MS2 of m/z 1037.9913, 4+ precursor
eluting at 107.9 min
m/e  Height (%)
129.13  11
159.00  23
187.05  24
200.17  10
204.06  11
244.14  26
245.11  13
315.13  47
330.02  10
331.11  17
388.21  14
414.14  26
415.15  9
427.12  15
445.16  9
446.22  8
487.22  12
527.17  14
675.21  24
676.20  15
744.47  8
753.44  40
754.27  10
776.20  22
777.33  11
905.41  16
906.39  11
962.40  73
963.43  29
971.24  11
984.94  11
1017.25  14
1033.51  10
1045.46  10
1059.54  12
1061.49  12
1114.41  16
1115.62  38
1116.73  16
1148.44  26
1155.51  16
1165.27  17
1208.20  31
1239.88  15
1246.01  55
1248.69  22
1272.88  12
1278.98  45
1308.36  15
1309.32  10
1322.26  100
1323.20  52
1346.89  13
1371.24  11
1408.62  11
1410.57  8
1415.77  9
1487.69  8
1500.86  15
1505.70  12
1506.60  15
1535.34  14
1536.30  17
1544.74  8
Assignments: 244.14 y2, 331.11 y3, 388.21 y4, 487.22 y5, 675.21 y7, 776.20 y8, 905.41 y9, 962.40 y10, 1061.49 y11, 1148.44 y12, 1408.62 y14, 1505.70 y15, 753.44 y15^2, 1208.20 y32^3, 1246.01 y33^3, 187.05 b2, 315.13 b3, 414.14 b4, 527.17 b5, 1248.69 b21^2, 1322.26 b22^2, 1500.86 b25^2, 129.13 y1-H2O, 1487.69 y15-H2O, 744.47 y15-H2O^2, 1535.34 b26-H2O^2, 159.00 a2, 1278.98 y34^3 or y23-H2O^2, 1410.57 b24-NH3^2 or b24-H2O^2, 415.15 b4 iso1, 777.33 y8 iso1, 906.39 y9 iso1, 963.43 y10 iso1
Top candidate: DAQVLDELMGERTDTFLFHYNFPPYSVGETGMVGSPK isolated at M+1
Match probability: 85%
Other possibilities: another sequence or form [15%]
Calculated monoisotopic mass: 4146.9343 Da
Matched intensity: 64%
Cleavages seen: 17 of 36
Precursor neutral mass: 4147.936 Da (M+1 peak)
Order not shown by the fragments: D1-A2, D6-N21, P24-Y25, G31-M32, P36-K37

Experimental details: Protein cleavage by trypsin. Spectra were acquired by HCD fragmentation; the instrument was Orbitrap Fusion. Fragments were measured at unit resolution, so match them within 0.5 m/z.